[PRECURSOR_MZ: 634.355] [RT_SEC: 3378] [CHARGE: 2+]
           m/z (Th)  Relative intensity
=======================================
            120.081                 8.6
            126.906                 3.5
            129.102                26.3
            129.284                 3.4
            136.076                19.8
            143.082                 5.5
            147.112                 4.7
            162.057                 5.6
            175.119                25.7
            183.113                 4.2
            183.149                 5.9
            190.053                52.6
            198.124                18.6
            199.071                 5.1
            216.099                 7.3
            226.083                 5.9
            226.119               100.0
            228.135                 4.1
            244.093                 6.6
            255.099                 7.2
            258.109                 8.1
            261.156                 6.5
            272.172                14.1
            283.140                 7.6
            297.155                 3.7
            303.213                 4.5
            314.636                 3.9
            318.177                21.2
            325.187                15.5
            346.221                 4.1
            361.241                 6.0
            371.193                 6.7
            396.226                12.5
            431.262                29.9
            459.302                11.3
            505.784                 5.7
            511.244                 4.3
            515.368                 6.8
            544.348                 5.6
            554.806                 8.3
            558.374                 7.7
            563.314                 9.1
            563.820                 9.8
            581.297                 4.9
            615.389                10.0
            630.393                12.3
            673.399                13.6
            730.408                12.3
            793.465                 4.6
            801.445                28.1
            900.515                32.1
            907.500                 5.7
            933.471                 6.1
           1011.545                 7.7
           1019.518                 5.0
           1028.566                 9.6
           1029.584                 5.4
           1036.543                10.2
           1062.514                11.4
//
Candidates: {"AAPQVADAILGNK": "high, 99%"}
PTMs: none | Formula: C55H94N16O18 | Calculated monoisotopic mass: 1266.6932 Da | Explained intensity: 39% | Bond coverage: 11 of 12 | From protein: Clathrin heavy chain (PTSG_02909, F2U3P4) | Residues: 589-601 | Protein's organism: Salpingoeca rosetta | Precursor neutral mass: 1266.695 Da
Fragment annotation: y1 +K = 147.112 | y2 +N = 261.156 | y3 +G = 318.177 | y4 +L = 431.262 | y5 +I = 544.348 | y6 +A = 615.389 | y7 +D = 730.408 | y8 +A = 801.445 | y9 +V = 900.515 | y10 +Q = 1028.566 | y11 2+ +P = 563.314 | b2 +AA = 143.082 | y1-H2O = 129.102 | y10-NH3 = 1011.545 | y10-H2O 2+ = 505.784 | y11-NH3 2+ = 554.806 | internal ADA = 258.109 | internal APQ = 297.155 | internal PQV = 325.187 | internal ADAI = 371.193 | internal APQV = 396.226 | y11 2+ isotope = 563.820

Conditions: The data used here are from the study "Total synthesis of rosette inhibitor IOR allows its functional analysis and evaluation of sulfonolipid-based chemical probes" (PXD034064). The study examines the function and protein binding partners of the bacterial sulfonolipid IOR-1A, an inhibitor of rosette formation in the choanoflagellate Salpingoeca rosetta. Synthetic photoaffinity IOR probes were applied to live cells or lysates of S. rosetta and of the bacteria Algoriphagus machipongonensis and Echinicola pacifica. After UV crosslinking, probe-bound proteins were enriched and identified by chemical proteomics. The protein sample was treated with trypsin for digestion.